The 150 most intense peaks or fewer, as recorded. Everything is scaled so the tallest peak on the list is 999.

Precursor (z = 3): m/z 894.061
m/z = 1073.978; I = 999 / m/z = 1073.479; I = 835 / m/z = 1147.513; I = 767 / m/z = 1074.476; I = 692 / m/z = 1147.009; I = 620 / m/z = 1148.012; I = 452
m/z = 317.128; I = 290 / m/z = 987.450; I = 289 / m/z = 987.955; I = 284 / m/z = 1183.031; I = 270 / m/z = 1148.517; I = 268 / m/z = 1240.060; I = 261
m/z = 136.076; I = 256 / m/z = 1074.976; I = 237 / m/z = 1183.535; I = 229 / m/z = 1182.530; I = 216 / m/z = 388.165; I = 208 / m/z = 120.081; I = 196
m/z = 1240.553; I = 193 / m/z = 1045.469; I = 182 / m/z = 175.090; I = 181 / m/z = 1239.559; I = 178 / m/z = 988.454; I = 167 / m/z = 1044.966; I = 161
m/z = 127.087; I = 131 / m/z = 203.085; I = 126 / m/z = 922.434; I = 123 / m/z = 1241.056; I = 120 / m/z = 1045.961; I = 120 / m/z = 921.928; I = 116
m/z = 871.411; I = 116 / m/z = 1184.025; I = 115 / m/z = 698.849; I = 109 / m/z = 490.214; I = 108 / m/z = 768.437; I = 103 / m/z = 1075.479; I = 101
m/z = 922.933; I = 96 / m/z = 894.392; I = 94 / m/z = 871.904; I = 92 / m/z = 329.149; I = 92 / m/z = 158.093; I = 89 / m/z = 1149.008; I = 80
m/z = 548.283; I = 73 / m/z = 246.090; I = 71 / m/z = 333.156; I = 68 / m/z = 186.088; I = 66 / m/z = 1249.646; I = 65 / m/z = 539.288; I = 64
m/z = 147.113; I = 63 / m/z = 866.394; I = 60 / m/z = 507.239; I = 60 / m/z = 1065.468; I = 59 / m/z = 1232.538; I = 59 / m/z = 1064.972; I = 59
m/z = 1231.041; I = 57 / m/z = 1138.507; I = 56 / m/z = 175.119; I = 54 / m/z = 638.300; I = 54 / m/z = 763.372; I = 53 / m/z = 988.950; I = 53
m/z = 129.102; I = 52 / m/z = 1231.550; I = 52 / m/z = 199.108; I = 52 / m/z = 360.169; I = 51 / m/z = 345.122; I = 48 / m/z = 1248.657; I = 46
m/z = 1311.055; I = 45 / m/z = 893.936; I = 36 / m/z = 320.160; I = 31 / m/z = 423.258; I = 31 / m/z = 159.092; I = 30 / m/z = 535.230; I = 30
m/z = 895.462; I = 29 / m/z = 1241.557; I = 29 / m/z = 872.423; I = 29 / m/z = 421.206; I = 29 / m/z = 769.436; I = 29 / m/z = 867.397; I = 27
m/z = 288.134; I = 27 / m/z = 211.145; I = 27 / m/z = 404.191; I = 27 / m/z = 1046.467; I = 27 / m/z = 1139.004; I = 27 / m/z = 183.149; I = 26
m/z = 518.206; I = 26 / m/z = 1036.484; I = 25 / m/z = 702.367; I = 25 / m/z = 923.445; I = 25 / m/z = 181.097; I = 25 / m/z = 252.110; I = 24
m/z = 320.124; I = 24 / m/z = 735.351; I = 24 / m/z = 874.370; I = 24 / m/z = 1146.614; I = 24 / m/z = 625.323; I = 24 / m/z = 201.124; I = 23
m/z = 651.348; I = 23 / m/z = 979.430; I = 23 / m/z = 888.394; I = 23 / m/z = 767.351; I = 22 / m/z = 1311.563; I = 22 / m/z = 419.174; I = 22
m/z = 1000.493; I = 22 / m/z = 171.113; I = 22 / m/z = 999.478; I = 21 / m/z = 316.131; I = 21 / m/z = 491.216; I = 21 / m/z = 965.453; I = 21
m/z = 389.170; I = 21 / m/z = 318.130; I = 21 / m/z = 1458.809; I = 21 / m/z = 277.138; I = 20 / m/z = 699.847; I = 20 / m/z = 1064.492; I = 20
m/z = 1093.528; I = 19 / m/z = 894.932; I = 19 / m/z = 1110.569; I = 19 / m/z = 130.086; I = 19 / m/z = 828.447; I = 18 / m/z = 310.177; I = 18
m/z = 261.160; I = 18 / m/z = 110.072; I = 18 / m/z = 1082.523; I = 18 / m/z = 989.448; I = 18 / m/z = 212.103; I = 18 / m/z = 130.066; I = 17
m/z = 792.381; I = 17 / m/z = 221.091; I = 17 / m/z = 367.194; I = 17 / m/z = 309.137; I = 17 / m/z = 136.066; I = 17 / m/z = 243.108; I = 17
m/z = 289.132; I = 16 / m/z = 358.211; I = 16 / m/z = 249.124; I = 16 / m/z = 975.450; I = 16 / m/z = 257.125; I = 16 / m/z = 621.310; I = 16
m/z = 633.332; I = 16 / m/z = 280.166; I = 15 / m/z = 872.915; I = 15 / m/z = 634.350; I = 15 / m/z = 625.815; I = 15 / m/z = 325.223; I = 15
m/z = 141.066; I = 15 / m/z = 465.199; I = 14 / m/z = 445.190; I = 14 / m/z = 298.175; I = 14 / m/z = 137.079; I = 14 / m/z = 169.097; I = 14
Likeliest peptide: AMNAFGDMTSEEFRQVMNGFQNR
Confidence: 99%
Lower-ranked matches: none in contention
Modified residues: none
Share of listed intensity explained: 75%
Protein match: Procathepsin L (CTSL, P07711)
Protein positions: 76-98
Protein's organism: Homo sapiens
Residues whose order the peaks leave open: A1-M2, S10-E11, G19-N22
Peak annotations:
175.119: y1+
621.310: y5+
735.351: y6+
866.394: y7+
965.453: y8+
1093.528: y9+
625.323: y10++
698.849: y11++
763.372: y12++
871.411: y14++
921.928: y15++
987.450: y16++
1044.966: y17++
1073.479: y18++
1147.009: y19++
1182.530: y20++
1239.559: y21++
203.085: b2+
317.128: b3+
388.165: b4+
535.230: b5+
158.093: y1-NH3+
1064.972: y18-NH3++
1138.507: y19-NH3++
1231.041: y21-NH3++
518.206: b5-NH3+
175.090: a2+
289.132: a3+
360.169: a4+
507.239: a5+
888.394: parent-NH3+++
186.088: NA internal
243.108: QN internal
246.090: MN internal
318.130: TSE internal
320.124: FGD internal
333.156: NAF internal
120.081: immonium F
389.170: b4+ isotope
867.397: y7+ isotope
922.434: y15++ isotope
922.933: y15++ 2nd isotope
987.955: y16++ isotope
988.454: y16++ 2nd isotope
988.950: y16++ 3rd isotope
1045.469: y17++ isotope
1065.468: y18-NH3++ isotope
1073.978: y18++ isotope
1074.476: y18++ 2nd isotope
1074.976: y18++ 3rd isotope
1139.004: y19-NH3++ isotope
1147.513: y19++ isotope
1148.012: y19++ 2nd isotope
1148.517: y19++ 3rd isotope
1183.031: y20++ isotope
1183.535: y20++ 2nd isotope
1231.550: y21-NH3++ isotope
1240.060: y21++ isotope
1240.553: y21++ 2nd isotope
1241.056: y21++ 3rd isotope

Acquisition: The biological material was derived from Homo sapiens. Fragmentation by HCD.